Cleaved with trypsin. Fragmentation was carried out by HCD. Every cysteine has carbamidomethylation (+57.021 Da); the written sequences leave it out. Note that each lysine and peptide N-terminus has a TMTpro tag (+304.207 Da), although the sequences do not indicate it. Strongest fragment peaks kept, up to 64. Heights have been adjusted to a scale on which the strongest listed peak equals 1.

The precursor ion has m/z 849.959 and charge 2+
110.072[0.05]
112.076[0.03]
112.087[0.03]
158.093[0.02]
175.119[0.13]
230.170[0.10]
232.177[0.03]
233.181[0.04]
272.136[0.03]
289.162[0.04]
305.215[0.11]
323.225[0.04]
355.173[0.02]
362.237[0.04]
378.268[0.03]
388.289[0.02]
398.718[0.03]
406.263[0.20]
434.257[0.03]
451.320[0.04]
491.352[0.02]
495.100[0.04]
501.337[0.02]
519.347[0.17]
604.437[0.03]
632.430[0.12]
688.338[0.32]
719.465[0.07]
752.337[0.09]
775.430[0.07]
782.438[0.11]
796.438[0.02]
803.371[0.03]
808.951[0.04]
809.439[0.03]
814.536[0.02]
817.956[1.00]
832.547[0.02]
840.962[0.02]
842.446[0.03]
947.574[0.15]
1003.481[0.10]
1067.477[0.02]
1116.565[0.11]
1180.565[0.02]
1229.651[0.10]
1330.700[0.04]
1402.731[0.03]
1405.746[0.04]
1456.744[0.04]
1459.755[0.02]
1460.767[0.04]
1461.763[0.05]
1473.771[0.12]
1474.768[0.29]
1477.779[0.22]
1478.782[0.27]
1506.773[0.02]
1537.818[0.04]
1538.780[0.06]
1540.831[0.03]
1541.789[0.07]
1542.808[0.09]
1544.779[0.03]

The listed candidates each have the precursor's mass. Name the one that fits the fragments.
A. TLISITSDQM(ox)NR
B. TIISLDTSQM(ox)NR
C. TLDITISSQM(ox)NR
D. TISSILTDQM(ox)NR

Answer: B
b and y ions that find a matching peak: 9 for A, 11 for B, 5 for C and 5 for D.

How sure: very high, 99%
Assigned peaks:
ion	m/z
precursor-CH4SO^2	817.956
y6-CH4SO	688.338
b1	406.263
b2	519.347
b6	947.574
y1	175.119
b3	632.430
y10-CH4SO	1116.565
whole tag	305.215
y9-CH4SO	1003.481
y11-CH4SO	1229.651
y6	752.337
b4	719.465
y2	289.162
y2-NH3	272.136
y7-CH4SO	803.371
a1	378.268
imm(R-NH3)	112.087
a3	604.437
b5	832.547
y10	1180.565
b2-H2O	501.337
a2	491.352
b11-H2O	1506.773
y9	1067.477
b5-H2O	814.536
y1-NH3	158.093